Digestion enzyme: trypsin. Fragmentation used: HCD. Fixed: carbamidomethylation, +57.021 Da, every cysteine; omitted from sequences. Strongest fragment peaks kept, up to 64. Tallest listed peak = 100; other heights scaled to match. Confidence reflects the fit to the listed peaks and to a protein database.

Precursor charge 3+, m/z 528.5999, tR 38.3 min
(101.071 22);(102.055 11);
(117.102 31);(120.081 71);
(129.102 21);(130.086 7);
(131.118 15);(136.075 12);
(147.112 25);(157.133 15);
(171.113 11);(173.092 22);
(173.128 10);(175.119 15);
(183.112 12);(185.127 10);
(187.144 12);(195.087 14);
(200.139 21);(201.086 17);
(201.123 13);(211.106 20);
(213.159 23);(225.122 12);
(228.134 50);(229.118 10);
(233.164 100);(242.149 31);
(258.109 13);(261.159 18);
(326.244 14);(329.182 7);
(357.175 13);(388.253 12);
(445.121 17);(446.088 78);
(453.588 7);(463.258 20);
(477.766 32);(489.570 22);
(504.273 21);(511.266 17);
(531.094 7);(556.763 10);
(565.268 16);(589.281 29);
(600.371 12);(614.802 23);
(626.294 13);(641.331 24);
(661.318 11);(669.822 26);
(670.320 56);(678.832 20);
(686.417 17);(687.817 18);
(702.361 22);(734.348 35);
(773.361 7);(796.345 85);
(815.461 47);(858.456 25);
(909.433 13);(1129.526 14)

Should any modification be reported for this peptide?
Negative.

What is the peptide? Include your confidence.
#1 VQQVEEMVHTQQK (99%)

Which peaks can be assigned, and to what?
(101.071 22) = imm. Q;(102.055 11) = imm. E;
(117.102 31) = ?;(120.081 71) = ?;
(129.102 21) = y(1)-H2O;(130.086 7) = y(1)-NH3;
(131.118 15) = ?;(136.075 12) = ?;
(147.112 25) = y(1);(157.133 15) = ?;
(171.113 11) = ?;(173.092 22) = ?;
(173.128 10) = ?;(175.119 15) = ?;
(183.112 12) = ?;(185.127 10) = ?;
(187.144 12) = ?;(195.087 14) = ?;
(200.139 21) = a(2);(201.086 17) = ?;
(201.123 13) = ?;(211.106 20) = b(2)-NH3;
(213.159 23) = ?;(225.122 12) = ?;
(228.134 50) = b(2);(229.118 10) = ?;
(233.164 100) = ?;(242.149 31) = ?;
(258.109 13) = ?;(261.159 18) = ?;
(326.244 14) = ?;(329.182 7) = ?;
(357.175 13) = internal QVE;(388.253 12) = ?;
(445.121 17) = ?;(446.088 78) = ?;
(453.588 7) = ?;(463.258 20) = ?;
(477.766 32) = ?;(489.570 22) = ?;
(504.273 21) = y(4);(511.266 17) = ?;
(531.094 7) = ?;(556.763 10) = ?;
(565.268 16) = y(9)++;(589.281 29) = ?;
(600.371 12) = ?;(614.802 23) = y(10)++;
(626.294 13) = ?;(641.331 24) = y(5);
(661.318 11) = ?;(669.822 26) = y(11)-H2O++;
(670.320 56) = y(11)-NH3++;(678.832 20) = y(11)++;
(686.417 17) = ?;(687.817 18) = ?;
(702.361 22) = ?;(734.348 35) = y(12)-NH3++;
(773.361 7) = ?;(796.345 85) = ?;
(815.461 47) = ?;(858.456 25) = ?;
(909.433 13) = ?;(1129.526 14) = y(9)

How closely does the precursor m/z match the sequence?
The calculated m/z comes out at 528.5997, for an error of +0.3 ppm.